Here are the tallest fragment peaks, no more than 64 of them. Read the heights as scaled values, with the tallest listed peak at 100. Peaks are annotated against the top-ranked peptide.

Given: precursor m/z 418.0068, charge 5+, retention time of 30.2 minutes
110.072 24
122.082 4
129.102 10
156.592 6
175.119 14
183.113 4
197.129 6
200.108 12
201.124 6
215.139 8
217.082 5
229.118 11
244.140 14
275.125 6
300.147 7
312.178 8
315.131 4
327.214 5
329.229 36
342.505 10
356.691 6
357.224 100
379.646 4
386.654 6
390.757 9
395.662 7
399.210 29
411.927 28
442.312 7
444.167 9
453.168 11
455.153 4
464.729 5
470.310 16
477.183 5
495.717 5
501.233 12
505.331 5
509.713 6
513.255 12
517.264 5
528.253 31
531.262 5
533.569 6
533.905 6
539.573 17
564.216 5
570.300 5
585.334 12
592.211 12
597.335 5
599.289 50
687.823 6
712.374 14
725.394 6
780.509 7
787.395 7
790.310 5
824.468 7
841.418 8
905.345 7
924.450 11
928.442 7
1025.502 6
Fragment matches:
* 110.072 = imm. H
* 156.592 = y2 2+
* 175.119 = y1
* 183.113 = int. SL-H2O
* 200.108 = y3 2+
* 201.124 = int. SL
* 217.082 = int. SE
* 229.118 = int. LD
* 244.140 = b2
* 275.125 = int. HH
* 300.147 = y5 2+
* 312.178 = y2
* 329.229 = a3
* 342.505 = y9 3+
* 356.691 = y6 2+
* 357.224 = b3
* 399.210 = y3
* 442.312 = a4
* 455.153 = int. DSDH
* 464.729 = y8 2+
* 470.310 = b4
* 477.183 = int. SDHH
* 501.233 = y13 3+
* 513.255 = y9 2+
* 528.253 = y4
* 531.262 = b9 2+
* 539.573 = y14 3+
* 585.334 = b5
* 599.289 = y5
* 687.823 = b12 2+
* 712.374 = y6
* 787.395 = b7
* 841.418 = y7
* 924.450 = b8
* 928.442 = y8
* 1025.502 = y9
Putative peptide: RSLLDSDHHPSEIAESHR, probability 99%
Mods: none; Chemical formula: C86H136N30O31; Monoisotopic mass: 2084.9988 Da; Error: -0.6 ppm; Bond coverage: 15 of 17; Protein's organism: Homo sapiens; Observed mass: 2084.998 Da

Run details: Biological source: Homo sapiens. The spectra were recorded with HCD fragmentation.